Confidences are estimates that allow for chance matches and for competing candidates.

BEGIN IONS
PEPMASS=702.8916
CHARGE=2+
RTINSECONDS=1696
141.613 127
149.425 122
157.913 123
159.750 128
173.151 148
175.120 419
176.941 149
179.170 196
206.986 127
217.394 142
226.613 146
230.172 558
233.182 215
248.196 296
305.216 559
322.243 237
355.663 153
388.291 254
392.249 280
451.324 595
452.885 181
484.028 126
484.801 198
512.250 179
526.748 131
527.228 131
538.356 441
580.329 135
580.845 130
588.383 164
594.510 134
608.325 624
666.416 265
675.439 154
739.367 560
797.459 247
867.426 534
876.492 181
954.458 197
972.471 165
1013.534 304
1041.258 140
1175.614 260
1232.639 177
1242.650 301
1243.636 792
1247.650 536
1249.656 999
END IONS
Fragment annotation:
451.324 → y1
538.356 → y2
666.416 → y3
797.459 → y4
1013.534 → y6
392.249 → b1
608.325 → b3
739.367 → b4
867.426 → b5
954.458 → b6
580.329 → a3
305.216 → whole tag
Likeliest peptide: (+304.21)-SSEMQSK(+304.21)
Assignment confidence: very strong
PTMs: a TMTpro tag on the N-terminus and a TMTpro tag on K7
Calculated monoisotopic mass: 1403.7576 Da
Error: +7.9 ppm
Explained intensity: 35%
Bond coverage: 5 of 6
From protein: Transcription factor 20 (Tcf20, Q9EPQ8)
Protein positions: 1770-1776
Stretches of unproven order: S2-E3

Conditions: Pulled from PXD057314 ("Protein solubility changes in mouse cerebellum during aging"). The sample is from Mus musculus. Sample details: run type: fraction series; material: cerebellum; fraction: 64. The enzyme used for digestion was trypsin. Peptides were fragmented with HCD and the spectra were recorded on Orbitrap Exploris 480.